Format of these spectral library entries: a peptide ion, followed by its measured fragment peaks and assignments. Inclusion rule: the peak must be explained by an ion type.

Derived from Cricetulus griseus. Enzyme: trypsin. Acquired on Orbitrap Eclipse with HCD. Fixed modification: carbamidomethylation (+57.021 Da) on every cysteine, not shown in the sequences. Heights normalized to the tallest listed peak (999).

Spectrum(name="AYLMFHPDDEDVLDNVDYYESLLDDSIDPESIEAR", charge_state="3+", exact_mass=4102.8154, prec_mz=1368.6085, msms=[(329.148, 78, "DNV internal"), (375.196, 151, "y3"), (488.284, 68, "y4"), (575.307, 151, "y5"), (763.356, 92, "b6"), (801.408, 999, "y7"), (888.387, 51, "b15++"), (916.435, 433, "y8"), (937.911, 86, "b16++"), (1029.527, 116, "y9"), (1116.555, 139, "y10"), (1231.582, 221, "y11"), (1334.534, 100, "b11"), (1346.604, 411, "y12"), (1433.600, 196, "b12"), (1459.692, 387, "y13"), (1546.681, 129, "b13"), (1572.788, 86, "y14"), (1573.794, 91, "y14 M+1"), (1659.807, 130, "y15"), (1661.714, 140, "b14"), (1775.769, 51, "b15"), (1776.785, 86, "b15 M+1"), (1788.845, 83, "y16"), (1789.858, 104, "y16 M+1"), (1874.814, 118, "b16"), (1875.820, 154, "b16 M+1"), (1951.915, 59, "y17"), (1952.917, 84, "y17 M+1"), (1989.843, 121, "b17"), (2152.911, 74, "b18"), (2153.926, 130, "b18 M+1"), (2444.992, 53, "b20")])
Match probability: 0.99

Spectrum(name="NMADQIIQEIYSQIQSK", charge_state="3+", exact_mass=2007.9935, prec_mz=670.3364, msms=[(216.097, 77, "SQ internal"), (218.096, 239, "a2"), (234.145, 200, "y2"), (242.149, 183, "QI internal"), (244.091, 75, "DQ internal"), (246.091, 198, "b2"), (258.109, 210, "QE internal"), (315.129, 119, "ADQ internal"), (317.128, 93, "b3"), (329.181, 75, "SQI internal"), (344.195, 78, "y3-H2O"), (345.178, 100, "y3-NH3"), (362.201, 156, "y3"), (371.192, 88, "IQE internal"), (428.214, 90, "ADQI internal"), (432.154, 89, "b4"), (475.287, 183, "y4"), (543.188, 66, "b5-NH3"), (560.213, 248, "b5"), (603.340, 185, "y5"), (645.297, 87, "a6"), (656.271, 135, "b6-NH3"), (673.294, 455, "b6"), (690.377, 601, "y6"), (769.356, 65, "b7-NH3"), (786.385, 167, "b7"), (853.440, 999, "y7"), (914.442, 77, "b8"), (966.520, 265, "y8"), (1026.454, 88, "b9-NH3"), (1043.480, 282, "b9"), (1095.568, 263, "y9"), (1206.604, 147, "y10-NH3"), (1223.626, 158, "y10")])
Match probability: 0.99

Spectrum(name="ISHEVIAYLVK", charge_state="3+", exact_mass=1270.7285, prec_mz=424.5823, msms=[(136.075, 751, "imm Y"), (147.112, 681, "y1"), (201.123, 303, "b2"), (246.181, 634, "y2"), (348.192, 473, "IAY internal"), (354.141, 238, "SHE internal"), (359.263, 460, "y3"), (453.209, 262, "SHEV internal"), (467.224, 673, "b4"), (522.328, 578, "y4"), (566.289, 999, "b5"), (579.824, 240, "y10++"), (593.365, 846, "y5"), (679.378, 201, "b6"), (934.565, 214, "y8")])
Match probability: 0.99